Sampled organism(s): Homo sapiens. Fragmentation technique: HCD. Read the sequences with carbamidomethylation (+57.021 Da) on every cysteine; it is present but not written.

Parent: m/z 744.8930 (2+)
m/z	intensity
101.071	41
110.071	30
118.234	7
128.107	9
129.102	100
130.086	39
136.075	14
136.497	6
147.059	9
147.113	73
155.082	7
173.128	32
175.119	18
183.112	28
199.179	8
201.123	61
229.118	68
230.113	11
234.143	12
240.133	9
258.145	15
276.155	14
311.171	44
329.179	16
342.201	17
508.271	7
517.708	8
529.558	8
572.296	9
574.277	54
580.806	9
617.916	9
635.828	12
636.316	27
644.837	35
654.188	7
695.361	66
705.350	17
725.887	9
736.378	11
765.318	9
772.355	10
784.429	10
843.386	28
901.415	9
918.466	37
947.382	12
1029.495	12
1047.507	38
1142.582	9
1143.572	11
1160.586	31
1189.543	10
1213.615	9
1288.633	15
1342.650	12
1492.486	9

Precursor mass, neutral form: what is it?
(m/z − 1.00728) × 2 = 1487.771 Da.

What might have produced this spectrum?
* VTQLEGRPFNAEK 0.90

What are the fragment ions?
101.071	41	imm. Q
110.071	30	none
118.234	7	none
128.107	9	none
129.102	100	y1-H2O
130.086	39	y1-NH3
136.075	14	none
136.497	6	none
147.059	9	none
147.113	73	y1
155.082	7	none
173.128	32	a2
175.119	18	none
183.112	28	b2-H2O
199.179	8	none
201.123	61	b2
229.118	68	none
230.113	11	int(TQ)
234.143	12	none
240.133	9	none
258.145	15	y2-H2O
276.155	14	y2
311.171	44	b3-H2O
329.179	16	b3
342.201	17	none
508.271	7	none
517.708	8	none
529.558	8	none
572.296	9	y10-NH3++
574.277	54	none
580.806	9	y10++
617.916	9	none
635.828	12	y11-H2O++
636.316	27	y11-NH3++
644.837	35	y11++
654.188	7	none
695.361	66	y12++
705.350	17	y6
725.887	9	none
736.378	11	parent-NH3++
765.318	9	none
772.355	10	none
784.429	10	b7
843.386	28	none
901.415	9	none
918.466	37	y8
947.382	12	none
1029.495	12	y9-H2O
1047.507	38	y9
1142.582	9	b10
1143.572	11	y10-NH3
1160.586	31	y10
1189.543	10	none
1213.615	9	b11
1288.633	15	y11
1342.650	12	b12
1492.486	9	none

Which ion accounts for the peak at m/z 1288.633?
The m/z 1288.633 peak is y11, meaning the last 11 residues (QLEGRPFNAEK), charge 1+.

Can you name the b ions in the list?
b2, b3, b7, b10, b11 and b12.

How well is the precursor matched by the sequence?
The calculated m/z is 744.8939, so the error is -1.2 ppm.